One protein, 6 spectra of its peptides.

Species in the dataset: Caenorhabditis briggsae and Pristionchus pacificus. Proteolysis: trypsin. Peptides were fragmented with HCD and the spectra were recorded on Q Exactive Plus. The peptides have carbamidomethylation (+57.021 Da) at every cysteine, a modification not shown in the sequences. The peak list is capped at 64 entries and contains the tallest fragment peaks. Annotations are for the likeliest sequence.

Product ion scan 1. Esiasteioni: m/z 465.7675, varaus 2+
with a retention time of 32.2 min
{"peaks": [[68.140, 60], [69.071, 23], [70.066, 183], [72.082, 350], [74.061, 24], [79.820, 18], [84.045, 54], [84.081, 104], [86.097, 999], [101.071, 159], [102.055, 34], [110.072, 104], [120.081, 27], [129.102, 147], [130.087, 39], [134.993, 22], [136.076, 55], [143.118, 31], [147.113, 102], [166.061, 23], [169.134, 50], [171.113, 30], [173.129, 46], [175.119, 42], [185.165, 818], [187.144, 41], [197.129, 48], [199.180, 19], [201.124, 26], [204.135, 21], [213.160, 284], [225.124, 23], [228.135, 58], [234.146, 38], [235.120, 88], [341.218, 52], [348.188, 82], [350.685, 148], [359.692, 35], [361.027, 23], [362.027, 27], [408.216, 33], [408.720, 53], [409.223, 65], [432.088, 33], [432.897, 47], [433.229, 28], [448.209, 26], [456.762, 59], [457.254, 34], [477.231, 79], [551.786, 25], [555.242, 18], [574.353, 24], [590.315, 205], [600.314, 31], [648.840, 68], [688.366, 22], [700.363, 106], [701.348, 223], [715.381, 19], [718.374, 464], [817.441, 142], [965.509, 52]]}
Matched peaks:
72.082,Imm-V
84.045,Imm-E-H2O
84.081,Imm-K-NH3
86.097,Imm-L/I
101.071,Imm-Q
102.055,Imm-E
129.102,y1-H2O
130.087,y1-NH3
147.113,y1
185.165,a2
213.160,b2
228.135,internal VQ
234.146,y2
341.218,b3
348.188,y3
350.685,y6-H2O++
359.692,y6++
409.223,y7++
456.762,parent-H2O++
457.254,parent-NH3++
477.231,y4
590.315,y5
700.363,y6-H2O
701.348,y6-NH3
718.374,y6
817.441,y7
Best match: IVQLENSK [99%]

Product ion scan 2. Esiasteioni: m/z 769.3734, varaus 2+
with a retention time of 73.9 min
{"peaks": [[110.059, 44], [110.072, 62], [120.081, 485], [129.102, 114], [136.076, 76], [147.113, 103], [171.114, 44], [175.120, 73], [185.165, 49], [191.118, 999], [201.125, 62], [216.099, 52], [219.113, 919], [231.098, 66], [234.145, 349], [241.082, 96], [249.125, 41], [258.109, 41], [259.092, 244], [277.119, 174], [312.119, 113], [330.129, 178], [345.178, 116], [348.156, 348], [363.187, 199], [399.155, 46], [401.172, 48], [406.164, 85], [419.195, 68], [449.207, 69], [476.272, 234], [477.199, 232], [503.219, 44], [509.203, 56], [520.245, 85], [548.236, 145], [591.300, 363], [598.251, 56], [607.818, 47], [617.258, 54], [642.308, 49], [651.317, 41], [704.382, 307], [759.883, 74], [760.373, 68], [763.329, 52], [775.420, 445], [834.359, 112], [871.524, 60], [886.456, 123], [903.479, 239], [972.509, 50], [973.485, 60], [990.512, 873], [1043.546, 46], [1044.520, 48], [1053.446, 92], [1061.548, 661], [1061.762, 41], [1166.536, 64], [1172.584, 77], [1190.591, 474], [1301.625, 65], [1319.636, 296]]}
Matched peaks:
120.081,Imm-F
129.102,y1-H2O
147.113,y1
191.118,a2
216.099,internal SQ
219.113,b2
231.098,internal EE-CO
234.145,y2
241.082,internal EE-H2O
249.125,internal FE-CO
259.092,internal EE
277.119,internal FE
312.119,internal EEA-H2O
330.129,internal EEA
345.178,y3-H2O
348.156,b3
363.187,y3
406.164,internal FEE
449.207,a4
476.272,y4
477.199,b4
520.245,a5
548.236,b5
591.300,y5
617.258,b6-H2O
651.317,y12-H2O++
704.382,y6
760.373,parent-H2O++
763.329,b7
775.420,y7
834.359,b8
886.456,y8-NH3
903.479,y8
972.509,y9-H2O
973.485,y9-NH3
990.512,y9
1043.546,y10-H2O
1044.520,y10-NH3
1061.548,y10
1172.584,y11-H2O
1190.591,y11
1301.625,y12-H2O
1319.636,y12
Best match: AFEEASQALDLESK [99%]

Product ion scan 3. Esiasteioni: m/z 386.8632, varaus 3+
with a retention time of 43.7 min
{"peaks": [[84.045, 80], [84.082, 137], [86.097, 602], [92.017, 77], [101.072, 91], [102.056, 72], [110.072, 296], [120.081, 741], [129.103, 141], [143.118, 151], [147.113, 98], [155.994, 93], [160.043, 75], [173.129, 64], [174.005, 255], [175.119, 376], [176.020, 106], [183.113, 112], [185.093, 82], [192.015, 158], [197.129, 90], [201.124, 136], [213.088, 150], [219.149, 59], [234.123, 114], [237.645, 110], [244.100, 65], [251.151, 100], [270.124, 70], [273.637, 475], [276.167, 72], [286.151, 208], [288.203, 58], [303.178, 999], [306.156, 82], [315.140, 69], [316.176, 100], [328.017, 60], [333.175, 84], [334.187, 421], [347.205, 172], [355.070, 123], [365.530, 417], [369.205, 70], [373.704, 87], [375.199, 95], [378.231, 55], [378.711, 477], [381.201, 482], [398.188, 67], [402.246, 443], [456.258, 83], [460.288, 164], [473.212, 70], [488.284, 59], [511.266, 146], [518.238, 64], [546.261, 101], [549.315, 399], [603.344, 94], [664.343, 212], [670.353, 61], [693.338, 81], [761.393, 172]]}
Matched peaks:
84.045,Imm-Q-NH3
86.097,Imm-L/I
101.072,Imm-Q
110.072,Imm-H
120.081,Imm-F
175.119,y1
185.093,internal PD-CO
197.129,b2-CH4SO
213.088,internal PD
251.151,internal LH
286.151,y2-NH3
303.178,y2
334.187,b3-CH4SO
365.530,parent-CH4SO+++
381.201,y6++
398.188,b3
402.246,y3
549.315,y4
664.343,y5
693.338,b6-CH4SO
761.393,y6
Best match: M(+15.99)LHPDFVQR [99%]

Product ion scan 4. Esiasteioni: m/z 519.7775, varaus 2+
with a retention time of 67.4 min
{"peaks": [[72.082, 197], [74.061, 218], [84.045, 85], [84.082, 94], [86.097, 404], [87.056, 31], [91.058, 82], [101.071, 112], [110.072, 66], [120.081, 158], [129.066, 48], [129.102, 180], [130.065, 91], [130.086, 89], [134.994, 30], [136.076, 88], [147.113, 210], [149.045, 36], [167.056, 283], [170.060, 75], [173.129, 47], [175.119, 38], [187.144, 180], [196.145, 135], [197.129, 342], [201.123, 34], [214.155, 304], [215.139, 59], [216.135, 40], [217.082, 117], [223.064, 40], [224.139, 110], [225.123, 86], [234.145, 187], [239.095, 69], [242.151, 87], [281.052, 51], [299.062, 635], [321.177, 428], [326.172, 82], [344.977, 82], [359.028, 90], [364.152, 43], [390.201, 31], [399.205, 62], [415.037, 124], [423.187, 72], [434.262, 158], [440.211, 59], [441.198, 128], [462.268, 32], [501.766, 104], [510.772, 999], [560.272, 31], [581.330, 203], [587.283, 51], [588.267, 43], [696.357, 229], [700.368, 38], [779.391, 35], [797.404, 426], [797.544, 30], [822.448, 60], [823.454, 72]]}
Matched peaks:
74.061,Imm-T
84.045,Imm-Q-NH3
84.082,Imm-K-NH3
86.097,Imm-L/I
101.071,a1
120.081,Imm-F
129.102,y1-H2O
130.086,y1-NH3
147.113,y1
173.129,internal IS-CO
187.144,internal LT-CO
197.129,internal LT-H2O
201.123,internal IS
214.155,a2
215.139,internal LT
216.135,y2-H2O
217.082,internal TD
224.139,b2-H2O
225.123,b2-NH3
234.145,y2
242.151,b2
321.177,y3
326.172,b3-NH3
364.152,internal TDF
390.201,y7-H2O++
399.205,y7++
434.262,y4
440.211,b4-H2O
441.198,b4-NH3
510.772,parent-H2O++
581.330,y5
587.283,b5-H2O
588.267,b5-NH3
696.357,y6
700.368,b6-H2O
779.391,y7-H2O
797.404,y7
Best match: QLTDFISSK [99%]

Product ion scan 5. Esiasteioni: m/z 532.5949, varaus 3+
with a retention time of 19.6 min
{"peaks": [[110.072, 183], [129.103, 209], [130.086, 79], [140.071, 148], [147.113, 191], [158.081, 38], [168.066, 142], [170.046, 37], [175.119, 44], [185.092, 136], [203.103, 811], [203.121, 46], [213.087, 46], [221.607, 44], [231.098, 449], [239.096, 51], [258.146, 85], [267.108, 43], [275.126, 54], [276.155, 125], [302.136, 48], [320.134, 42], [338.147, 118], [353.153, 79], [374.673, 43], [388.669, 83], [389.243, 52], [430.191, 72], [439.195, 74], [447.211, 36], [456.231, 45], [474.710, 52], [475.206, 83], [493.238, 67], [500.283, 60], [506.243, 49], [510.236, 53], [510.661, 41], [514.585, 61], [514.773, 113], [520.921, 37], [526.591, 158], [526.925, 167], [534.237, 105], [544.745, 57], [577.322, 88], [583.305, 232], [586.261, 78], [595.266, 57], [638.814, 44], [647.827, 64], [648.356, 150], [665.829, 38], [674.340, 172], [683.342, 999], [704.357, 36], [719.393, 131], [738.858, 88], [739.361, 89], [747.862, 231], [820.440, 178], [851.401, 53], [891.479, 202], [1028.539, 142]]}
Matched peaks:
110.072,Imm-H
129.103,y1-H2O
130.086,y1-NH3
147.113,y1
203.103,a2
213.087,b2-H2O
231.098,b2
258.146,y2-H2O
267.108,internal EH
275.126,internal HH
276.155,y2
302.136,b3
320.134,internal AEH-H2O
338.147,internal AEH
353.153,b6++
388.669,b7++
389.243,y3
430.191,b8-H2O++
439.195,b8++
447.211,internal HHAT
474.710,b9++
475.206,internal AEHH
510.236,b10++
514.773,y10++
526.591,parent-H2O+++
526.925,parent-NH3+++
544.745,b11-H2O++
577.322,y5
583.305,y11++
595.266,b12-H2O++
638.814,y12-H2O++
647.827,y12++
648.356,y6
674.340,y13-H2O++
683.342,y13++
719.393,y7
738.858,y14-H2O++
739.361,y14-NH3++
747.862,y14++
820.440,y8
891.479,y9
1028.539,y10
Best match: TEAEHHATAASTLEK [99%]

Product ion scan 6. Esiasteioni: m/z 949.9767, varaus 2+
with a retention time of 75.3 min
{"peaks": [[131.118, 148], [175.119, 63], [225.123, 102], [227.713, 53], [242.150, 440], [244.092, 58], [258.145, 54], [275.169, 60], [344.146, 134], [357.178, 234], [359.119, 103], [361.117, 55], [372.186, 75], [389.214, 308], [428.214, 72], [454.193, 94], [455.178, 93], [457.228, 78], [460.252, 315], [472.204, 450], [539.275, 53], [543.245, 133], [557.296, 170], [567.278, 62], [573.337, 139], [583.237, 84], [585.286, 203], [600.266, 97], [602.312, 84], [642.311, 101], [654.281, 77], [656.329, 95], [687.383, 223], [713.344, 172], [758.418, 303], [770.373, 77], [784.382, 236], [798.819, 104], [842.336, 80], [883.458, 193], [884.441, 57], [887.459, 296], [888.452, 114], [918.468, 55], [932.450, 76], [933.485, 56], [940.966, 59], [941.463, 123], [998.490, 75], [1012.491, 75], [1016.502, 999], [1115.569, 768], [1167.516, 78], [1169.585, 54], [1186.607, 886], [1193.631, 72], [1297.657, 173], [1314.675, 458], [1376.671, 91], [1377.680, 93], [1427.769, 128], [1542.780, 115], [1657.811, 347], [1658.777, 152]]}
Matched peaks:
225.123,b2-NH3
242.150,b2
244.092,internal QD
258.145,y2-NH3
275.169,y2
344.146,internal DDL
357.178,b3
359.119,internal QDD
372.186,y3-NH3
389.214,y3
428.214,internal DLQA
454.193,b4-H2O
455.178,b4-NH3
460.252,y4
472.204,b4
557.296,a5
567.278,b5-H2O
573.337,y5
585.286,b5
687.383,y6
713.344,b6
758.418,y7
784.382,b7
883.458,b8
887.459,y8
940.966,parent-H2O++
941.463,parent-NH3++
998.490,y9-H2O
1012.491,b9
1016.502,y9
1115.569,y10
1169.585,y11-NH3
1186.607,y11
1314.675,y12
1542.780,y14
1657.811,y15
Best match: LQDDLQAVEEANLANQK [99%]

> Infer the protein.
Myo-2 (WBGene00116910, A0A2A6D0B2, Pristionchus pacificus).